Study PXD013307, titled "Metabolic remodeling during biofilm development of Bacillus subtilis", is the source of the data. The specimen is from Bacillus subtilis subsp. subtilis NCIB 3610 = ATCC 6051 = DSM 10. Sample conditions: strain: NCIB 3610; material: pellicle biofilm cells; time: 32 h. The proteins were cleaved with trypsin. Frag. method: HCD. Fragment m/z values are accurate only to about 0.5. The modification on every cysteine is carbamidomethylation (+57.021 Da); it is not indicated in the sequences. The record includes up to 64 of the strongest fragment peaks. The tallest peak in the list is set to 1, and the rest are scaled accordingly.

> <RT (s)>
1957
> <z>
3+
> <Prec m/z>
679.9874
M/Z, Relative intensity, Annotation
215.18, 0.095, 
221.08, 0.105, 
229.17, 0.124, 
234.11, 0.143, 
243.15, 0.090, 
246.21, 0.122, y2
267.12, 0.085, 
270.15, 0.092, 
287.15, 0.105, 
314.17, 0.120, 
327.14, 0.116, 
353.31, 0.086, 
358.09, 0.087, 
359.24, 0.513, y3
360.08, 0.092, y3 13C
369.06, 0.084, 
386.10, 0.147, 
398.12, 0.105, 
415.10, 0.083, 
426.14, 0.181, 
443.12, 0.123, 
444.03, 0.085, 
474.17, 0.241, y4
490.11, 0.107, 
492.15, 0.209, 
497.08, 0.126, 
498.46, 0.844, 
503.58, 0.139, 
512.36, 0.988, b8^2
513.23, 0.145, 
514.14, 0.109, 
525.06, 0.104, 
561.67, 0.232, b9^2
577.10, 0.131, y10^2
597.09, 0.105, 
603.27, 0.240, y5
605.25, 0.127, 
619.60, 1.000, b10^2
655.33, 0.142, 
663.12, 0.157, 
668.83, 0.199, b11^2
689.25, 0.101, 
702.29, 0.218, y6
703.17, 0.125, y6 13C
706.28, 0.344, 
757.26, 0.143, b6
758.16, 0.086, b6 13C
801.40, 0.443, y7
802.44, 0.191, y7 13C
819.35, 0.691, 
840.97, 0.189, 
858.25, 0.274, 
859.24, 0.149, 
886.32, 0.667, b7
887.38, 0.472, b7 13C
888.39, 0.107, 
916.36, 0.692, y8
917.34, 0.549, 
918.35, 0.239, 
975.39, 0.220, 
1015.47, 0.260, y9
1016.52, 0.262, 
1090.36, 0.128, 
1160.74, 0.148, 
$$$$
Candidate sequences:
1. RYYGGCEHVDVVEDIAR (99%)
Mods: only the fixed ones
Mass error: +1.4 ppm
Matched intensity: 48%
Bonds covered: 10 of 16
Protein match: Serine hydroxymethyltransferase (glyA, P39148)
Protein's organism: Bacillus subtilis
Measured neutral mass: 2036.940 Da